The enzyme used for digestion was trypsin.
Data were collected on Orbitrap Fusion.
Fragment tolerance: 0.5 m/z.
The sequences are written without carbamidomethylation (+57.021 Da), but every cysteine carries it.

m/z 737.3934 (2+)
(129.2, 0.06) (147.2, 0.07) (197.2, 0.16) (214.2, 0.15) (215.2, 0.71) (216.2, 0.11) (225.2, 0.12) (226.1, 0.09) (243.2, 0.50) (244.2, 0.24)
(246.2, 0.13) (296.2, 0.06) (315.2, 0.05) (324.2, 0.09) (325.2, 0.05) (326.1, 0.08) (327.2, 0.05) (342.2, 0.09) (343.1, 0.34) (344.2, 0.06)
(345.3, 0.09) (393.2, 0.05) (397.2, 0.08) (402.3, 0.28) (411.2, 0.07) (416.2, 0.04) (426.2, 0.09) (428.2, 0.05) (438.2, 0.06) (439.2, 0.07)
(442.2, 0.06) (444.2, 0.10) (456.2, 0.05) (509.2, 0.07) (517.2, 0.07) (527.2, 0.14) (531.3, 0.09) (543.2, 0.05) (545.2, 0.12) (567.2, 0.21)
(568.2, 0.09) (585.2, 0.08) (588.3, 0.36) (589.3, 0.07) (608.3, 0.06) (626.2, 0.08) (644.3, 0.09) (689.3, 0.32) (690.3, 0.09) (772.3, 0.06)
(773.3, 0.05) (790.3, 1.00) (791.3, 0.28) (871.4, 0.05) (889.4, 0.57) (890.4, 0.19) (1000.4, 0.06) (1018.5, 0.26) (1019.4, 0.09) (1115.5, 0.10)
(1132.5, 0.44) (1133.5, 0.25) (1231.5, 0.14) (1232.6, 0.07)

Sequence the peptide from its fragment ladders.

For the precursor at m/z 737.3934 in charge state 2+, the neutral mass is 1472.772 Da.

y series read C-terminus first; origin at water plus a proton (19.018):
y1 147.2: +128.2 = K/Q
y2 246.2: +99.0 = V
y(n) 402.3: +156.1 = possibly R, or G + V (order not shown)
y(n) 531.3: +129.0 = E
y(n) 588.3: +57.0 = G
y(n) 689.3: +101.0 = T
y(n) 790.3: +101.0 = T
y(n) 889.4: +99.1 = V
y(n) 1018.5: +129.1 = E
y(n) 1132.5: +114.0 = N
y(n) 1231.5: +99.0 = V
MH+ exceeds the last y ion by 242.3, corresponding to possibly E + L/I, or K/Q + N (order not shown)

Starting from a proton (1.007), the b series reads from the N-terminus:
b2 243.2: +242.2 = possibly E + L/I, or K/Q + N (order not shown)
b3 342.2: +99.0 = V
b4 456.2: +114.0 = N
b5 585.2: +129.0 = E

Reading, N- to C-terminus: <242.2>VNEVTTGE<156.1>V(K/Q) (unresolved stretches are given as masses).

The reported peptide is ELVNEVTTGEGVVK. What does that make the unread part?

Gap 242.2 -> EL (242.127)
Gap 156.1 -> GV (156.090)
Peptide mass: 1472.772 Da (calculated).

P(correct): 99%
Assignments:
* 129.2 = y1-H2O
* 147.2 = y1
* 215.2 = a2
* 225.2 = b2-H2O
* 243.2 = b2
* 246.2 = y2
* 324.2 = b3-H2O
* 342.2 = b3
* 345.3 = y3 or y7²⁺
* 402.3 = y4
* 428.2 = a4
* 438.2 = b4-H2O
* 439.2 = b4-NH3
* 456.2 = b4
* 531.3 = y5
* 567.2 = b5-H2O
* 585.2 = b5
* 588.3 = y6
* 589.3 = y6 M+1
* 689.3 = y7
* 690.3 = y7 M+1
* 772.3 = y8-H2O
* 790.3 = y8
* 791.3 = y8 M+1
* 871.4 = y9-H2O
* 889.4 = y9
* 890.4 = y9 M+1
* 1000.4 = y10-H2O
* 1018.5 = y10
* 1019.4 = y10 M+1
* 1115.5 = y11-NH3
* 1132.5 = y11
* 1133.5 = y11 M+1
* 1231.5 = y12
* 1232.6 = y12 M+1